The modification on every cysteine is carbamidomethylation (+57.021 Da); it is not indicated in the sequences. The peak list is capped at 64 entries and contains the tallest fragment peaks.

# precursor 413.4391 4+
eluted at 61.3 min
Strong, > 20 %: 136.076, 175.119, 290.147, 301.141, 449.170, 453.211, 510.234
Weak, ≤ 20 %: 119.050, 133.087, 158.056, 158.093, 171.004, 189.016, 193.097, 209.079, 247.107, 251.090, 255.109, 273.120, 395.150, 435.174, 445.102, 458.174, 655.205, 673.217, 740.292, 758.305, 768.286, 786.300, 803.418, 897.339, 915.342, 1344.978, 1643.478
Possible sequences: {"EYNVEIEILGYDR + a calcium ion in place of two protons (+37.947 Da) (site open)": 0.90}
From protein: GTP pyrophosphokinase (relA, O54408)
Position in protein: 656-668
Species: Bacillus subtilis
Explained peaks:
| m/z | ion |
|---|---|
| 136.076 | Y immonium |
| 290.147 | y(2) |
| 175.119 | y(1) |
| 510.234 | y(4) |
| 453.211 | y(3) |
| 273.120 | y(2)-NH3 |
| 673.217 | b(5) |
| 158.093 | y(1)-NH3 |
| 758.305 | a(6) |
| 786.300 | b(6) |
| 915.342 | b(7) |
| 897.339 | b(7)-H2O |
| 768.286 | b(6)-H2O |
| 247.107 | y(4)-NH3++ |
| 655.205 | b(5)-H2O |
| 445.102 | b(3) |

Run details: Digestion protease: trypsin. The experiment used HCD for fragmentation.